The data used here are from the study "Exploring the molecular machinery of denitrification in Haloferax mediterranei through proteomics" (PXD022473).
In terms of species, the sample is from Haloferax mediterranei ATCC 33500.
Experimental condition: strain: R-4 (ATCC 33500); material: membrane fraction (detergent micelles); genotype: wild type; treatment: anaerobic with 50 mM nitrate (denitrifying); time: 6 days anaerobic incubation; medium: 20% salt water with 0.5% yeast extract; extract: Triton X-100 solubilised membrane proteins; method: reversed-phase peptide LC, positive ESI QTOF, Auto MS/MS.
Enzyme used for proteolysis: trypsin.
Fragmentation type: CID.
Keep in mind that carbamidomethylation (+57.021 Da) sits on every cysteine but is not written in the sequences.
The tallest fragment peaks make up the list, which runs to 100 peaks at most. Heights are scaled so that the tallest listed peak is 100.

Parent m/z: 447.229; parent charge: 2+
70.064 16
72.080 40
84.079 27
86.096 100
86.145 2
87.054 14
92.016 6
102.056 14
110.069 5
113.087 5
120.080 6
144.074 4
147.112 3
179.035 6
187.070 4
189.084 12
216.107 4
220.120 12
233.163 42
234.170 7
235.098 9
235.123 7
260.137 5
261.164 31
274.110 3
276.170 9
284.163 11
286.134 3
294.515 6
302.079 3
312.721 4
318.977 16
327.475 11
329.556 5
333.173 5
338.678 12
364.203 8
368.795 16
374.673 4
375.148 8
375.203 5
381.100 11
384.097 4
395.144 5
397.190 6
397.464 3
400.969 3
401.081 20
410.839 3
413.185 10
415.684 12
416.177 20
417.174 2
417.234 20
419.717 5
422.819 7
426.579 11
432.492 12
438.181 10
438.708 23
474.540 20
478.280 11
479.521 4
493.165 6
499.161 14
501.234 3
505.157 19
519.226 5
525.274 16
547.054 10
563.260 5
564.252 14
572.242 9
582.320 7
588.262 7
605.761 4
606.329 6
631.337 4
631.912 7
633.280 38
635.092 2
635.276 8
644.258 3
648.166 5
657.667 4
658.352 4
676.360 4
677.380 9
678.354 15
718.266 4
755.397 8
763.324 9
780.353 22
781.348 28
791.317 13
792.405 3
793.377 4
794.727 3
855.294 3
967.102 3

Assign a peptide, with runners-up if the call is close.
* IFNADGEK, probable, 90%

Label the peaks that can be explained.
86.10 imm. L/I | 87.05 imm. N | 102.06 imm. E | 120.08 imm. F | 147.11 y1 | 233.16 a2 | 261.16 b2 | 333.17 y3 | 375.20 b3 | 438.71 prec-NH3++ | 501.23 y5-H2O | 633.28 y6 | 763.32 y7-NH3 | 780.35 y7

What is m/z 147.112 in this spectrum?
At m/z 147.112: y1, corresponding to the last residue (K), charge 1+.